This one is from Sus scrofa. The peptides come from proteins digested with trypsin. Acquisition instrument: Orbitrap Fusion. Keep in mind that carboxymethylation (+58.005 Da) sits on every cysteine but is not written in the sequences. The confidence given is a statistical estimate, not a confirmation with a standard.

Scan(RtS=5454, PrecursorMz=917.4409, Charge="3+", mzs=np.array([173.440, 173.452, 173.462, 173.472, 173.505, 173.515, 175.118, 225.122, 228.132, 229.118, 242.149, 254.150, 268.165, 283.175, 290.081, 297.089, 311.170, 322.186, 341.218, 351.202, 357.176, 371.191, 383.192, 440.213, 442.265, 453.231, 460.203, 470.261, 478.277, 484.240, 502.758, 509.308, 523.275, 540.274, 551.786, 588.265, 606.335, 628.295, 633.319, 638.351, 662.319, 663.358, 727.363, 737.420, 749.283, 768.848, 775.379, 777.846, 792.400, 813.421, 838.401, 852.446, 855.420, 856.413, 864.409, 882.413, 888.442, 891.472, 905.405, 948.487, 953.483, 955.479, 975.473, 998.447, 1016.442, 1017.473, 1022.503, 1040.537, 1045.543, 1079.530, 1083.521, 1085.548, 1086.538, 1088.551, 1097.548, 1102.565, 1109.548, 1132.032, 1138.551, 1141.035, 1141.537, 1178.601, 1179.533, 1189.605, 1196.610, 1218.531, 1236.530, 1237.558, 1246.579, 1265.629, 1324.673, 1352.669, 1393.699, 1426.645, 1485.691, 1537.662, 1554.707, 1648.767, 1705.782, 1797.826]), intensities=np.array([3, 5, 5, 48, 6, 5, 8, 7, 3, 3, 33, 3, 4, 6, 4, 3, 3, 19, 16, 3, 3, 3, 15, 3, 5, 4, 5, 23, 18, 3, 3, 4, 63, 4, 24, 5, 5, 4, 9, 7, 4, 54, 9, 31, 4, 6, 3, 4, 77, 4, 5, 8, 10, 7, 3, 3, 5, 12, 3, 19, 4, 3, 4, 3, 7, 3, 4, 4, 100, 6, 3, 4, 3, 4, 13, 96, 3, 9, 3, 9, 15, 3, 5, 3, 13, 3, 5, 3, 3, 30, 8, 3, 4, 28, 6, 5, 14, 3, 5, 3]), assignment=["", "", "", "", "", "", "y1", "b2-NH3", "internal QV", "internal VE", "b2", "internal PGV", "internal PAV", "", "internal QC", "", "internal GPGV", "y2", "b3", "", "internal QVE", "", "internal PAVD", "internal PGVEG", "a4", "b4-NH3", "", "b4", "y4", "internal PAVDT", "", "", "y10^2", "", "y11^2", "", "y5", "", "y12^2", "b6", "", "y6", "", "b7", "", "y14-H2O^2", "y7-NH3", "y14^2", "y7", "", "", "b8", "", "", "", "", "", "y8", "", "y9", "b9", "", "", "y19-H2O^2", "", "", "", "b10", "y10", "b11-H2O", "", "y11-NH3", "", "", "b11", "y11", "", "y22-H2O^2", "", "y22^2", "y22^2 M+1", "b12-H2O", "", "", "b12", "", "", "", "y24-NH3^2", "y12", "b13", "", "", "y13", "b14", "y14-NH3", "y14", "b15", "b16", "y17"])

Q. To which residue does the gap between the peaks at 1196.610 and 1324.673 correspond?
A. Difference 128.063, in line with glutamine (Q) (residue mass 128.059).

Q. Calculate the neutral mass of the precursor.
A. By the relation M = (m/z − 1.00728) × 3, M is 2749.301 Da.

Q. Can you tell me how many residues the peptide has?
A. Peptide length = 26 residues.

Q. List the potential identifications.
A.
#1 LQVEPAVDTSGVQCYGPGVEGQGVFR (almost certain)

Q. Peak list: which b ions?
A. b2, b3, b4, b6, b7, b8, b9, b10, b11, b12, b13, b14, b15 and b16.

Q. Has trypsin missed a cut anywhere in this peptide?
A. None were missed.

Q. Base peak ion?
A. The ion y10 accounts for m/z 1045.543: the last 10 residues (PGVEGQGVFR), charge 1+.